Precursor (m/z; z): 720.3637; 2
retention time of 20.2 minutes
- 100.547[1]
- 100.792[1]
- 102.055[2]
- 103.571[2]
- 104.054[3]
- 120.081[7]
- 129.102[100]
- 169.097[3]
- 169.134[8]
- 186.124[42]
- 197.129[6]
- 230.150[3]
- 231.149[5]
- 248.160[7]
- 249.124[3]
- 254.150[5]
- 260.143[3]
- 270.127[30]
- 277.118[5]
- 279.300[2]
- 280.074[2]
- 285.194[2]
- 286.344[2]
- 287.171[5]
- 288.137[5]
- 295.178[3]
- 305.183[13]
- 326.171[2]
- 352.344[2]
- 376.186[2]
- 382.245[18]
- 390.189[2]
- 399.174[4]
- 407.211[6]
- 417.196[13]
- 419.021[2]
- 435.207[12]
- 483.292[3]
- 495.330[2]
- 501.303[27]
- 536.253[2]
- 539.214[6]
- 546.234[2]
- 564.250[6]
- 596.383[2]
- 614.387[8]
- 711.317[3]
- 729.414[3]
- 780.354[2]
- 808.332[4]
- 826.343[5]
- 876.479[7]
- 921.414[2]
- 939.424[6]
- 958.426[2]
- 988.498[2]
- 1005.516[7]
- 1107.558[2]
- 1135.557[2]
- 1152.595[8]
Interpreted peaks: 501.303 [y5+], 614.387 [y6+ +L], 729.414 [y7+ +D], 876.479 [y8+ +F], 564.250 [b4+], 711.317 [b5+ +F], 826.343 [b6+ +D], 939.424 [b7+ +L], 129.102 [y1-H2O+], 186.124 [y2-H2O+], 285.194 [y3-H2O+], 382.245 [y4-H2O+], 483.292 [y5-H2O+], 596.383 [y6-H2O+], 546.234 [b4-H2O+], 808.332 [b6-H2O+], 921.414 [b7-H2O+], 536.253 [a4+], 104.054 [imm M], 120.081 [imm F]
Hits:
1. (+26.02)-M(+15.99)KFDFDLTPVGK 25%
2. (+26.02)-M(+15.99)KFDFDTLPVGK 10%
3. none of these 65%
Neutral mass: 1438.713 Da

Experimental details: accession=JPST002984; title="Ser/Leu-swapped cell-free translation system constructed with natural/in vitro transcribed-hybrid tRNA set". Recorded for this sample: organism: none (cell-free translation system, Escherichia coli components); material: cell-free translation products (peptides). The digestion used trypsin. The spectra come from Q Exactive, and fragmentation was by HCD.